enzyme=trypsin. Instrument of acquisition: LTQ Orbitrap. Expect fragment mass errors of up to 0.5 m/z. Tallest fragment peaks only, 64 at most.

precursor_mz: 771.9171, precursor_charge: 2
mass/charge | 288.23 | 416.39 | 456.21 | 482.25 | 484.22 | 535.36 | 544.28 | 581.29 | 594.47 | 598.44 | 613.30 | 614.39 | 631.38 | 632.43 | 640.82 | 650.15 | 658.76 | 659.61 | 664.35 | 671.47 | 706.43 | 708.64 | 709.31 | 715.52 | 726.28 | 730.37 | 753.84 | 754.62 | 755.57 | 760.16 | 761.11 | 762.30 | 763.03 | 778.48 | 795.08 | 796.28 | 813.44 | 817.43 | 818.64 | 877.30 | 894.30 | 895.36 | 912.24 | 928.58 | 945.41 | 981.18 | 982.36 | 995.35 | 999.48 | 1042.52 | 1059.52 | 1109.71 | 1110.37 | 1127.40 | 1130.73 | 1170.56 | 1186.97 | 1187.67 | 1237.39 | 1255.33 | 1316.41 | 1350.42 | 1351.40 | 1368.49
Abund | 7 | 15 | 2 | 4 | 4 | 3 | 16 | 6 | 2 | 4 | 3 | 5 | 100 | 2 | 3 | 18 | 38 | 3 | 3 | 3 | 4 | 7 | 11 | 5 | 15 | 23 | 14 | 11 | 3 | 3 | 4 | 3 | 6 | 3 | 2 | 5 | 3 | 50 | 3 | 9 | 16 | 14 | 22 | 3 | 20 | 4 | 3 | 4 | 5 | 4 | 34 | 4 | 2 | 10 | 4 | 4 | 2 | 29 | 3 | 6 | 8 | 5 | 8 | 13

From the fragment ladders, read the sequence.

Precursor (2+) at m/z 771.9171: neutral mass 1541.820 Da.

Reading from the C-terminal end, the y series starts at water plus a proton (19.018):
y2 288.23: +269.21 = maybe L/I + R; order not shown
y3 416.39: +128.16 = K/Q
y4 544.28: +127.89 = K/Q
y5 631.38: +87.10 = S
y6 730.37: +98.99 = V
y7 817.43: +87.06 = S
y8 945.41: +127.98 = K/Q
y9 1059.52: +114.11 = N
y10 1130.73: +71.21 = A
y11 1187.67: +56.94 = G
y12 1316.41: +128.74 = E
Gap between the last y ion and the whole peptide (MH+): 226.42 = maybe E + P, or L/I + L/I; order not shown

We read the b series from the N-terminus, starting from a proton (1.007):
b? 484.22: +483.21 = unidentified residues
b? 598.44: +114.22 = N
b? 726.28: +127.84 = K/Q
b? 813.44: +87.16 = S
b? 912.24: +98.80 = V
b? 999.48: +87.24 = S
b? 1127.40: +127.92 = K/Q
b? 1368.49: +241.09 = maybe K/Q + L/I; order not shown
From the last b ion to the whole peptide (MH+ - H2O): 156.33 = R

From b 1368.49, y 288.23 and the neutral mass: 112.89 = L/I

Result: [226.42 Da]EGAN(K/Q)SVS(K/Q)(K/Q)LR, incomplete where a mass is shown. Read L as L or I.

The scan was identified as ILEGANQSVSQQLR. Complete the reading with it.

226.42 = IL (calculated 226.168)
Peptide mass: 1541.816 Da (calculated).

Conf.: 0.99
Ions assigned: 631.38 y5, 817.43 y7, 658.76 y12^2, 1059.52 y9, 1187.67 y11, 730.37 y6, 912.24 b9, 945.41 y8, 894.30 b9-18, 544.28 y4, 726.28 b7, 416.39 y3, 1368.49 b13, 709.31 b7-17, 1127.40 b11, 1316.41 y12, 288.23 y2, 763.03 p-18^2, 581.29 b6-17, 999.48 b10, 796.28 b8-17, 715.52 y13^2, 614.39 y5-17, 1042.52 y9-17, 1130.73 y10, 1170.56 y11-17, 598.44 b6, 484.22 b5, 928.58 y8-17, 613.30 y5-18, 813.44 b8, 456.21 a5, 1110.37 b11-17, 632.43 y5 M+1, 594.47 y11^2